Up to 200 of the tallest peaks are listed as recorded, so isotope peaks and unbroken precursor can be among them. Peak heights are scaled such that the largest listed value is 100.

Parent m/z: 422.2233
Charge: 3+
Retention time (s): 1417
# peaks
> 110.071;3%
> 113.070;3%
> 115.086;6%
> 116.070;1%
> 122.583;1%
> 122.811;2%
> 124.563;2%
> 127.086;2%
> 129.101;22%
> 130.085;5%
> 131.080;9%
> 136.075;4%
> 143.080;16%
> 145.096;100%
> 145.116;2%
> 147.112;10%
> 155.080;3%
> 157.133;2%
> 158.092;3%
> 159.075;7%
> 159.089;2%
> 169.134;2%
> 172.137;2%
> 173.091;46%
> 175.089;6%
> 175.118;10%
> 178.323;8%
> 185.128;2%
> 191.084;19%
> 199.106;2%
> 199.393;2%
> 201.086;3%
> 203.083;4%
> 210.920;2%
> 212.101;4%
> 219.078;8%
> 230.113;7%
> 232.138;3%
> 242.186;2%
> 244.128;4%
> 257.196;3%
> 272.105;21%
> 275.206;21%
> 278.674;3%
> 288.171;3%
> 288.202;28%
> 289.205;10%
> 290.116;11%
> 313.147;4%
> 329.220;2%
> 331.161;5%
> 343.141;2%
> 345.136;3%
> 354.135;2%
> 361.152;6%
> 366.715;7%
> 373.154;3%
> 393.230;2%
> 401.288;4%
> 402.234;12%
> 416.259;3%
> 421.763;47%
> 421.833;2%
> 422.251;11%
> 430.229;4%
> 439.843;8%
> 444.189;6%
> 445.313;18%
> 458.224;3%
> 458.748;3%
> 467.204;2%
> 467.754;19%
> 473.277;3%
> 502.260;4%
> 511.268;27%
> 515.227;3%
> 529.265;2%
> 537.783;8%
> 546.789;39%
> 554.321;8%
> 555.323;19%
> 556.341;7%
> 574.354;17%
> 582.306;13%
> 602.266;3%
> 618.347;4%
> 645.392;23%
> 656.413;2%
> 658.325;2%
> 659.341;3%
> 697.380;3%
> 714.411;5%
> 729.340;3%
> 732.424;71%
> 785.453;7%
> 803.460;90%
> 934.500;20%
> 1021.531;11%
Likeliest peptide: TAASMASAEGIKK (99%)
Modifications: none
Molecular formula: C52H93N15O19S
Calculated monoisotopic mass: 1263.6493 Da
Precursor error: -1.0 ppm
Share of listed intensity explained: 75%
Observed mass: 1263.648 Da
Order not fixed by the main ion series: G10-I11
Peak assignments: 147.11 y1 | 275.21 y2 | 445.31 y4 | 574.35 y5 | 645.39 y6 | 732.42 y7 | 366.72 y7(2+) | 803.46 y8 | 402.23 y8(2+) | 934.50 y9 | 467.75 y9(2+) | 1021.53 y10 | 511.27 y10(2+) | 546.79 y11(2+) | 582.31 y12(2+) | 173.09 b2 | 244.13 b3 | 331.16 b4 | 129.10 y1-H2O | 130.09 y1-NH3 | 257.20 y2-H2O | 556.34 y5-H2O | 278.67 y5-H2O(2+) | 714.41 y7-H2O | 785.45 y8-H2O | 393.23 y8-H2O(2+) | 458.75 y9-H2O(2+) | 502.26 y10-H2O(2+) | 537.78 y11-H2O(2+) | 155.08 b2-H2O | 313.15 b4-H2O | 444.19 b5-H2O | 515.23 b6-H2O | 145.10 a2 | 115.09 int. AA-CO | 131.08 int. AS-CO | 143.08 int. AA | 159.08 int. AS | 175.09 int. MA-CO | 191.08 int. SM-CO | 201.09 int. AE | 203.08 int. MA | 212.10 int. AAS-H2O | 219.08 int. SM | 230.11 int. AAS | 242.19 int. IK | 272.11 int. ASM-H2O | 290.12 int. ASM | 361.15 int. AASM

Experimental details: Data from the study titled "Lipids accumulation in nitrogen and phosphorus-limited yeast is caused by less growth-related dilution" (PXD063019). Species listed for the study: Yarrowia lipolytica and Rhodotorula toruloides. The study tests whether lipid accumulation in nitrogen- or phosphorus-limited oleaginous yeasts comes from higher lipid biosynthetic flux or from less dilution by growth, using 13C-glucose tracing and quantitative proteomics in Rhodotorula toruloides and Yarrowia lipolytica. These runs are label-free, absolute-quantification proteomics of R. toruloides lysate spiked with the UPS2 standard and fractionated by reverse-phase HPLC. Recorded for this sample: strain: IFO0880; material: cells; method: label-free data-dependent acquisition, Orbitrap Fusion Lumos. The protein sample was treated with trypsin for digestion. How were the ions fragmented? By HCD.